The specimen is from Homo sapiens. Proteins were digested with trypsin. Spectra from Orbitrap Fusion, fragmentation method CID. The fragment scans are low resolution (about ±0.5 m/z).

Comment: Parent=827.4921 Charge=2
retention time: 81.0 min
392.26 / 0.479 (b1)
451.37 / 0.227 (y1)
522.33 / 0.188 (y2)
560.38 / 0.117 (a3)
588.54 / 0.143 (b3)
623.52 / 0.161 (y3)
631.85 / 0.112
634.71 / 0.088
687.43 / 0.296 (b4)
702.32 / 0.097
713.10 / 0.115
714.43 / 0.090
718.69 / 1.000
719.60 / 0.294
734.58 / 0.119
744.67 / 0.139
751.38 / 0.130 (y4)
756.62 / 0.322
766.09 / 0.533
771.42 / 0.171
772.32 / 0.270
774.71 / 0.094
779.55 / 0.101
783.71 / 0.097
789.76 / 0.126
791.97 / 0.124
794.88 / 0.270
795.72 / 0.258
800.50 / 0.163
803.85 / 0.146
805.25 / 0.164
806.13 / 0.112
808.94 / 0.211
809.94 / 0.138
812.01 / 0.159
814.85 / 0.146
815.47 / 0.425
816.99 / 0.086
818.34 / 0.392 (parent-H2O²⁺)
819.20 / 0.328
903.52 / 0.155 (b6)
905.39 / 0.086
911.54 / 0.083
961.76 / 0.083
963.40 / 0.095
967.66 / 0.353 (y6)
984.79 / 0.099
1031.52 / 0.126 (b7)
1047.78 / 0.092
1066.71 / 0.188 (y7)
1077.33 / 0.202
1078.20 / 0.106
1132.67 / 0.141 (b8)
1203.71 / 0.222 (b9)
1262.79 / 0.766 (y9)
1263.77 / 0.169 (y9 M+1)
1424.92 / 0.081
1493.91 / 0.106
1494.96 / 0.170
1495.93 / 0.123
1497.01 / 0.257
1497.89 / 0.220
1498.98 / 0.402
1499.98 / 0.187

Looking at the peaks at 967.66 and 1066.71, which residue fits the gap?
The gap amounts to 99.05; the matching residue is valine (V) at residue mass 99.07.

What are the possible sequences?
[+304.2071]-SPVVSEQTAK[+304.2071]
Certainty: near certain, 99%

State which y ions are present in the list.
y1, y2, y3, y4, y6, y7 and y9.

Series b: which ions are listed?
b1, b3, b4, b6, b7, b8 and b9.